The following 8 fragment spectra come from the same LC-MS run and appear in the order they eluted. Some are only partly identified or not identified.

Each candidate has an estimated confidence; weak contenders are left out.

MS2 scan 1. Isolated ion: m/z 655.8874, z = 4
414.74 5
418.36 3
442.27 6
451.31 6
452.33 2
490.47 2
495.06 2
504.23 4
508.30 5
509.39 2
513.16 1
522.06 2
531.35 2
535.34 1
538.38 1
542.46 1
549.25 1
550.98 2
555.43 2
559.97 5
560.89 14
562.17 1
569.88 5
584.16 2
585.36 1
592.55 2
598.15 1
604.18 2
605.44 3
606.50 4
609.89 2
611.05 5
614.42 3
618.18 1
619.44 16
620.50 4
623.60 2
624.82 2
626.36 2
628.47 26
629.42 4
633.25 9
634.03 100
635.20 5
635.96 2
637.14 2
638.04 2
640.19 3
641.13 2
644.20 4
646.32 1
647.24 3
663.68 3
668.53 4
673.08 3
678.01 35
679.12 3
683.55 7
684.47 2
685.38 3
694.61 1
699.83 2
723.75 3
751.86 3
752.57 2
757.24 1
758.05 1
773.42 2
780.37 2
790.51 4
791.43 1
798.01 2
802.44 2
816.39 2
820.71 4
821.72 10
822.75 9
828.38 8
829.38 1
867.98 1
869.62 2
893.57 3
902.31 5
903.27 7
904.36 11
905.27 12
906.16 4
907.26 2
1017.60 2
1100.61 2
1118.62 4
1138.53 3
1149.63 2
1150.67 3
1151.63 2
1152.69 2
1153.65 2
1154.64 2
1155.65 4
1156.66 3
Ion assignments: 451.31 (y1 +K[TMTpro]); 634.03 (y7^2+); 418.36 (b1 +[TMTpro]-I); 790.51 (b5); 904.36 (b6 +N); 1017.60 (b7 +I); 1118.62 (b8 +T); 628.47 (b9^2+ +H); 678.01 (b10^2+ +V); 619.44 (b9-18^2+); 452.33 (y1 13C); 791.43 (b5 13C)
Peptide: [TMTpro]-IGSLDNITHVPGGGN[Deamidated]K[TMTpro]K[TMTpro], strong

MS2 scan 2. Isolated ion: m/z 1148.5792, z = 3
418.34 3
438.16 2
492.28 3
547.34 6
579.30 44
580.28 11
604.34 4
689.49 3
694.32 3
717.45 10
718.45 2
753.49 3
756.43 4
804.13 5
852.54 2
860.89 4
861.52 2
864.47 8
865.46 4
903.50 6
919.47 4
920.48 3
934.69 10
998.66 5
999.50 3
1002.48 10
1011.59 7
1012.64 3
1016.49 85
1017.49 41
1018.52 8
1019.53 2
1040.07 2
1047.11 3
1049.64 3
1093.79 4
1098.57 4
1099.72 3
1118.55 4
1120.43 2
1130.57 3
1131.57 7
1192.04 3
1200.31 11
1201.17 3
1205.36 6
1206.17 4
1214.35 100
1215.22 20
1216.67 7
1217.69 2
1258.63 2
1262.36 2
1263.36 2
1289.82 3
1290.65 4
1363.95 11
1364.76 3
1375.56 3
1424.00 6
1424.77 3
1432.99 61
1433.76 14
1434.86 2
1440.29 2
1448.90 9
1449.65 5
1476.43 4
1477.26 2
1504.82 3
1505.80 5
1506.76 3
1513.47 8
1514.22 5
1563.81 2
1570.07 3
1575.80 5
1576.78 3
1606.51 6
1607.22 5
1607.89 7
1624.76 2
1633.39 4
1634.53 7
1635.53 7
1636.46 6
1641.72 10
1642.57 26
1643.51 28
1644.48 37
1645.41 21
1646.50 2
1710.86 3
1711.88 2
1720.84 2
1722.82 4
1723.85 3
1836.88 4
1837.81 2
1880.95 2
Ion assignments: 492.28 (y4); 579.30 (y5 +S); 694.32 (y6 +D); 919.47 (y8 +PQ); 1016.49 (y9 +P); 1505.80 (y11 +GK[TMTpro]); 804.13 (y12^2+ +T); 1720.84 (y13 +N); 934.69 (y14^2+ +F); 1049.64 (y16^2+ +TE); 1216.67 (y19^2+ +SC[Carbamidomethyl]S); 1363.95 (y21^2+ +FF); 1513.47 (y24^2+ +EGI); 418.34 (b1 +[TMTpro]-L); 547.34 (b2 +E); 604.34 (b3 +G); 717.45 (b4 +I); 864.47 (b5 +F); 1011.59 (b6 +F); 1098.57 (b7 +S); 1258.63 (b8 +C[Carbamidomethyl]); 1575.80 (b11 +STE); 1722.82 (b12 +F); 1836.88 (b13 +N); 1214.35 (b16^2+ +TGK[TMTpro]); 1432.99 (b20^2+); 1476.43 (b21^2+ +S); 689.49 (a4); 1448.90 (y23^2+ or y10); 580.28 (y5 13C); 718.45 (b4 13C); 865.46 (b5 13C); 920.48 (y8 13C); 1012.64 (b6 13C); 1017.49 (y9 13C); 1099.72 (b7 13C); 1506.76 (y11 13C); 1576.78 (b11 13C); 1723.85 (b12 13C); 1837.81 (b13 13C)
Peptide: [TMTpro]-LEGIFFSC[Carbamidomethyl]STEFNTGK[TMTpro]PPQDSPYGR with an M+1 precursor, strong

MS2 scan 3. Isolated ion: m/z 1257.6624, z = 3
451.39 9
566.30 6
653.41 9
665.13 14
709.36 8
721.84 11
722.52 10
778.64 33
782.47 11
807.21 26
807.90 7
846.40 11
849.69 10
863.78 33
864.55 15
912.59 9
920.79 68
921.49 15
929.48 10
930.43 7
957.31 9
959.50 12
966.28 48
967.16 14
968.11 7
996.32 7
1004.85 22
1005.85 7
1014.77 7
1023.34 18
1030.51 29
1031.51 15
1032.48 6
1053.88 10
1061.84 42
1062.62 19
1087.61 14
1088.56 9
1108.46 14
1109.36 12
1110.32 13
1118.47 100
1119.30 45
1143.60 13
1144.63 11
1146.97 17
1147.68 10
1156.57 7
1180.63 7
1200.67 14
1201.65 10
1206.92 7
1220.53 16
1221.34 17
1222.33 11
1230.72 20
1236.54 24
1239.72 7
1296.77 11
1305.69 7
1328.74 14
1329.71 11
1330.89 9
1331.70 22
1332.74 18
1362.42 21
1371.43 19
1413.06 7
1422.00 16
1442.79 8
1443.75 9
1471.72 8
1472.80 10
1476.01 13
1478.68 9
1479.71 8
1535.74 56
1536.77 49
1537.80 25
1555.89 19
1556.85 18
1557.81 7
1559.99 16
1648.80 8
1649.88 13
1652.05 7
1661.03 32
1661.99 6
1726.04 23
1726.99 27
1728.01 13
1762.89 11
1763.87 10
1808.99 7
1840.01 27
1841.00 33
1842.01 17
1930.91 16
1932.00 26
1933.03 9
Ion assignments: 451.39 (y1 +K[TMTpro]); 566.30 (y2 +D); 653.41 (y3 +S); 782.47 (y4 +E); 929.48 (y5 +M[Oxidation]); 1030.51 (y6 +T); 1143.60 (y7 +L); 1331.70 (y9 +ST); 1478.68 (y10 +F); 1535.74 (y11 +G); 1648.80 (y12 +I); 1762.89 (y13 +N); 1930.91 (y15 +PA); 966.28 (y15^2+); 1108.46 (y18^2+ +GIN[Deamidated]); 709.36 (b3 +[TMTpro]-FQE); 846.40 (b4 +H); 959.50 (b5 +L); 1087.61 (b6 +Q); 1200.67 (b7 +L); 1328.74 (b8 +Q); 665.13 (b8^2+); 1442.79 (b9 +N); 721.84 (b9^2+); 1555.89 (b10 +L); 778.64 (b10^2+); 807.21 (b11^2+ +G); 1726.04 (b12 +I); 863.78 (b12^2+); 920.79 (b13^2+ +N[Deamidated]); 1061.84 (b16^2+ +PAN); 1118.47 (b17^2+ +I); 1220.53 (b19^2+ +GF); 1371.43 (b22^2+ +STL); 1422.00 (b23^2+ +T); 1559.99 (b25^2+ +M[Oxidation]E); 1661.03 (b27^2+ +SD); 1305.69 (b21-18^2+); 1362.42 (b22-18^2+); 930.43 (y5 13C); 1031.51 (y6 13C); 1088.56 (b6 13C); 1144.63 (y7 13C); 1201.65 (b7 13C); 1329.71 (b8 13C); 1332.74 (y9 13C); 1479.71 (y10 13C); 1536.77 (y11 13C); 1556.85 (b10 13C); 1726.99 (b12 13C); 1763.87 (y13 13C)
Peptide: [TMTpro]-FQEHLQLQNLGIN[Deamidated]PANIGFSTLTM[Oxidation]ESDK[TMTpro], weak / [TMTpro]-FQEHLQLQNLGINPAN[Deamidated]IGFSTLTM[Oxidation]ESDK[TMTpro], very weak / [TMTpro]-FQEHLQLQN[Deamidated]LGINPANIGFSTLTM[Oxidation]ESDK[TMTpro], very weak / [TMTpro]-FQEHLQ[Deamidated]LQNLGINPANIGFSTLTM[Oxidation]ESDK[TMTpro], very weak

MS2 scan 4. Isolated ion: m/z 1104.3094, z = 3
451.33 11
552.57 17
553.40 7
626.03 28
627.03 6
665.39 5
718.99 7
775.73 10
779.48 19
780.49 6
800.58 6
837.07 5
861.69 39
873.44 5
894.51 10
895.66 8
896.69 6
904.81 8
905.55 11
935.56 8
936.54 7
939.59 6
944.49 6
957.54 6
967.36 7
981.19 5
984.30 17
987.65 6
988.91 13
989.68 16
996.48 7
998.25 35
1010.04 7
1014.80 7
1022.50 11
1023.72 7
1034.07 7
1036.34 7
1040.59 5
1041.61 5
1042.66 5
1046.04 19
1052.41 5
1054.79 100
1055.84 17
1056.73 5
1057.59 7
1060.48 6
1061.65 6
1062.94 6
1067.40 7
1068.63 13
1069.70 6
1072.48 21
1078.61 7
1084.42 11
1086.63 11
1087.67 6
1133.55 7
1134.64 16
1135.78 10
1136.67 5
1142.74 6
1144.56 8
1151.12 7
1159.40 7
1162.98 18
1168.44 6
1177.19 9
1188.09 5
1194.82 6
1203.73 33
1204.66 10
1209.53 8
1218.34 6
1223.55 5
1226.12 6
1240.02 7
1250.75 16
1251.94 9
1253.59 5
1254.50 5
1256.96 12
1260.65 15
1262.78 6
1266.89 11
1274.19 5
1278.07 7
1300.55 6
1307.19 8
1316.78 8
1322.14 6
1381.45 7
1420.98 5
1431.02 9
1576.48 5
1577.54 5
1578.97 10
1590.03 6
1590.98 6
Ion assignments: 451.33 (y1 +K[TMTpro]); 665.39 (y3 +LT); 779.48 (y4 +N); 894.51 (y5 +D); 1203.73 (y8 +VPL); 1316.78 (y9 +I); 935.56 (b3 +[TMTpro]-K[TMTpro]VV); 1250.75 (b6 +SLN[Deamidated]); 626.03 (b6^2+); 775.73 (b9^2+ +GEL); 861.69 (b11^2+ +GD); 998.25 (b13^2+ +SW); 1054.79 (b14^2+ +I); 1209.53 (b17^2+ +VPL); 1266.89 (b18^2+ +D); 1431.02 (b21^2+ +NLT); 1086.63 (y7-18); 1578.97 (a10); 1046.04 (b14-17^2+ or b14-18^2+); 780.49 (y4 13C); 1204.66 (y8 13C); 1251.94 (b6 13C)
Peptide: [TMTpro]-K[TMTpro]VVSLN[Deamidated]GELGDSWIVPLDNLTK[TMTpro], strong

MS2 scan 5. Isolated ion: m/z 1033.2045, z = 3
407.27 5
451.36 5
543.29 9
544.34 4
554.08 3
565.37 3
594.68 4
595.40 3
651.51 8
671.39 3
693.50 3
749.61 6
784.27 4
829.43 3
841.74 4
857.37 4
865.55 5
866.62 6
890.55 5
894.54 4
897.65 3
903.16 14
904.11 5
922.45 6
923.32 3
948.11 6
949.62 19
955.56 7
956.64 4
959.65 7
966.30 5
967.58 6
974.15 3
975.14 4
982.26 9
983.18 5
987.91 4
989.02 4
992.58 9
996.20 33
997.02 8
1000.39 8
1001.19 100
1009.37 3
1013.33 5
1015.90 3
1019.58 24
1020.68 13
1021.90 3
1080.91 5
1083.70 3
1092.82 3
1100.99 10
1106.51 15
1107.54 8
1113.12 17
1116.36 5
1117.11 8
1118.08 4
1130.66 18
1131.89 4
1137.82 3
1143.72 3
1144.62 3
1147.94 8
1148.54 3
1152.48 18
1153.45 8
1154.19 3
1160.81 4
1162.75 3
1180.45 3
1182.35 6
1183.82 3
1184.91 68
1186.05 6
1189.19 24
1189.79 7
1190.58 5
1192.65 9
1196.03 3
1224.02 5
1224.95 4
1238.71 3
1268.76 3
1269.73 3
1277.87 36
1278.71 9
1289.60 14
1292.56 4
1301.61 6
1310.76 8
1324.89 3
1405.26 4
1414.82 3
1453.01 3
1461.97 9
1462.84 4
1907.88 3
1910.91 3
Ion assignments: 543.29 (y5); 865.55 (y8 +PPQ); 922.45 (y9 +G); 1019.58 (y10 +P); 1106.51 (y11 +S); 1292.56 (y12 +W); 1100.99 (y19^2+); 784.27 (b5); 897.65 (b6 +L); 1301.61 (b9 +QYL); 651.51 (b9^2+); 1414.82 (b10 +L); 903.16 (b13^2+ +TC[Carbamidomethyl]E); 996.20 (b14^2+ +W); 1277.87 (b20^2+); 1405.26 (b23^2+ +PGT); 1461.97 (b24^2+ +L); 544.34 (y5 13C); 923.32 (y9 13C); 1020.68 (y10 13C); 1107.54 (y11 13C)
Peptide: [TMTpro]-GHGDILQYLLTC[Carbamidomethyl]EWSPGPPQPGTLR with an M+1 precursor, very strong

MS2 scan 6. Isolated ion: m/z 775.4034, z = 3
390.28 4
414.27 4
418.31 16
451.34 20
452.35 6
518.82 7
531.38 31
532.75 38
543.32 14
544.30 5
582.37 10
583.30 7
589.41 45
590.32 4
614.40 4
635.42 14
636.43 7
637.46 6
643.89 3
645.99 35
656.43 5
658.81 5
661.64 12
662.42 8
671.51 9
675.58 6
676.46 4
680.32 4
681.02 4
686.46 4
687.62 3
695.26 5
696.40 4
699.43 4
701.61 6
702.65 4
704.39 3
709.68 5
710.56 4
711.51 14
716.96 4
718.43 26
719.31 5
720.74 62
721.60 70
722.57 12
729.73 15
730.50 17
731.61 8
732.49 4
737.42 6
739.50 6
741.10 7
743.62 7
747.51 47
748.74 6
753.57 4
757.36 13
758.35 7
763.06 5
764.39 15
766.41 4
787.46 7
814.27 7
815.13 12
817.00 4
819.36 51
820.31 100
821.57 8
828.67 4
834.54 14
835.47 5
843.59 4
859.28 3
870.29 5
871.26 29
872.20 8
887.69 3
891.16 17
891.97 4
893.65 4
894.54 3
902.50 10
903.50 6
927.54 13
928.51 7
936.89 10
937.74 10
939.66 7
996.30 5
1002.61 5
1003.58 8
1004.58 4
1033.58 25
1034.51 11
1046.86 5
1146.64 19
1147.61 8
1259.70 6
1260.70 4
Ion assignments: 543.32 (y5); 656.43 (y6 +I); 787.46 (y7 +M); 902.50 (y8 +D); 1033.58 (y9 +M); 1146.64 (y10 +I); 1259.70 (y11 +L); 764.39 (b4); 927.54 (b5 +Y); 532.75 (b6^2+ +H); 589.41 (b7^2+ +L); 645.99 (b8^2+ +I); 711.51 (b9^2+ +M); 834.54 (b11^2+ +DM); 891.16 (b12^2+ +I); 544.30 (y5 13C); 903.50 (y8 13C); 928.51 (b5 13C); 1034.51 (y9 13C); 1147.61 (y10 13C); 1260.70 (y11 13C)
Peptide: [TMTpro]-NMVDYHLIMDMIPAISR with an M+1 precursor, very strong

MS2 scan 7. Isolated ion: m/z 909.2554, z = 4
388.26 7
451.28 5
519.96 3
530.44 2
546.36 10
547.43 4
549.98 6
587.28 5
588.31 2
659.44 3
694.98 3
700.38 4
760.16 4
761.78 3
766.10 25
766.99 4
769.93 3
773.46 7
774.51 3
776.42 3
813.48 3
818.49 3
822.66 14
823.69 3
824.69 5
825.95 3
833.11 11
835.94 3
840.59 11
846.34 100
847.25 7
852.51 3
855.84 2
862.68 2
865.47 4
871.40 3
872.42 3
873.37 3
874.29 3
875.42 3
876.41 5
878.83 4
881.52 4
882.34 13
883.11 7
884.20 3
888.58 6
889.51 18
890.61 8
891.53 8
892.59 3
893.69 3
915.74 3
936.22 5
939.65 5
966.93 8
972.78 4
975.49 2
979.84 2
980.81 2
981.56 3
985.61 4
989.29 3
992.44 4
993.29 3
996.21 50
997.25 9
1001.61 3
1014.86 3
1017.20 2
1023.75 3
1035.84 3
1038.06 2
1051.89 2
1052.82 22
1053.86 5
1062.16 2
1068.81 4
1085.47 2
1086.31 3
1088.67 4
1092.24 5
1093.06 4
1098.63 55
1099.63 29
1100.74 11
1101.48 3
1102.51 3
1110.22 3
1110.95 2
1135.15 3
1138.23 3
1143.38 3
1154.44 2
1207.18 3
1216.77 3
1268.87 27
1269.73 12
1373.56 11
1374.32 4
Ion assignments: 530.44 (y6); 587.28 (y7 +G); 700.38 (y8 +I); 813.48 (y9 +I); 1001.61 (y11 +ST); 1098.63 (y12 +P); 766.10 (y13^2+ +K[TMTpro]); 822.66 (y14^2+ +L); 1373.56 (y24^2+); 776.42 (b5); 889.51 (b6 +I); 1101.48 (b8 +PD); 833.11 (b13^2+); 996.21 (b16^2+ +VNI); 1052.82 (b17^2+ +L); 1268.87 (b18^2+ +K[TMTpro]); 588.31 (y7 13C); 890.61 (b6 13C); 1099.63 (y12 13C)
Peptide: [TMTpro]-SAPESIPDTFEDAVNILK[TMTpro]PSTIIGVAGAGR, very strong

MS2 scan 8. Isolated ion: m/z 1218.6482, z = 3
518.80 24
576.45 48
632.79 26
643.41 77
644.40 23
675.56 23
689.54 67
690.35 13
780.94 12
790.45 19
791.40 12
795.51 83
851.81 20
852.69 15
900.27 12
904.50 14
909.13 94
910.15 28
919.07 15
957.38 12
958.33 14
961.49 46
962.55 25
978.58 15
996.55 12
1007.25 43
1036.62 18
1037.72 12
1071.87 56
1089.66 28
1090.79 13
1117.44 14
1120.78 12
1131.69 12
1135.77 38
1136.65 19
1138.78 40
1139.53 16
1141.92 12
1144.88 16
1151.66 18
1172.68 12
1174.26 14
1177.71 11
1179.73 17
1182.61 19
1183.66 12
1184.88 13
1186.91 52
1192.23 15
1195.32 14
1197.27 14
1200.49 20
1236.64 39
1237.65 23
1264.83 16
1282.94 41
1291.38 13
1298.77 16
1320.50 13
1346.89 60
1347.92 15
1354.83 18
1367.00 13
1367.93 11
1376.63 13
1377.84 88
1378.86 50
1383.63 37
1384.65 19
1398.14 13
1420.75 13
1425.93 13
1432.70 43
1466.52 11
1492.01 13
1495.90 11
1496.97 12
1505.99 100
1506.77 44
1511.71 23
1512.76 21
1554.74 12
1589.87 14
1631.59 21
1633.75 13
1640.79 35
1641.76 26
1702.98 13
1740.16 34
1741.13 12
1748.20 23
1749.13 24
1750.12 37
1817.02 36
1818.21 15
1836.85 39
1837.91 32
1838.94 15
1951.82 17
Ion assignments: 643.41 (y6); 790.45 (y7 +F); 904.50 (y8 +N); 961.49 (y9 +G); 1089.66 (y10 +Q); 1236.64 (y11 +F); 1383.63 (y12 +F); 1511.71 (y13 +Q); 1640.79 (y14 +E); 1836.85 (y16 +PV); 919.07 (y16^2+); 1138.78 (y20^2+); 1195.32 (y21^2+ +L); 1631.59 (y26^2+); 1036.62 (b4); 518.80 (b4^2+); 1151.66 (b5 +D); 576.45 (b5^2+); 1264.83 (b6 +L); 1377.84 (b7 +L); 689.54 (b7^2+); 1589.87 (b9 +PD); 795.51 (b9^2+); 1702.98 (b10 +L); 1817.02 (b11 +N); 909.13 (b11^2+); 1007.25 (b13^2+ +PV); 1071.87 (b14^2+ +E); 1135.77 (b15^2+ +Q); 1282.94 (b17^2+ +FF); 1346.89 (b18^2+ +Q); 1432.70 (b20^2+ +GN); 1505.99 (b21^2+ +F); 1740.16 (b26^2+); 1496.97 (b21-18^2+); 1367.00 (y24^2+ or b19-17^2+); 644.40 (y6 13C); 791.40 (y7 13C); 962.55 (y9 13C); 1037.72 (b4 13C); 1090.79 (y10 13C); 1237.65 (y11 13C); 1378.86 (b7 13C); 1384.65 (y12 13C); 1512.76 (y13 13C); 1641.76 (y14 13C); 1818.21 (b11 13C); 1837.91 (y16 13C)
Peptide: [TMTpro]-SPK[TMTpro]DDLLPDLNPVEQFFQGNFPGSVQR with an M+1 precursor, very strong

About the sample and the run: Sample: Homo sapiens. Recorded for this sample: material: retina (macular punch inferior to fovea); mixed in multiplex: post-mortem interval 12 h and 18 h, 7 donors; fraction: high pH fraction 32% acetonitrile. Cleaved with trypsin. MS instrument: Orbitrap Eclipse | fragmentation: CID. Fragments were measured at unit resolution, so match them within 0.5 m/z.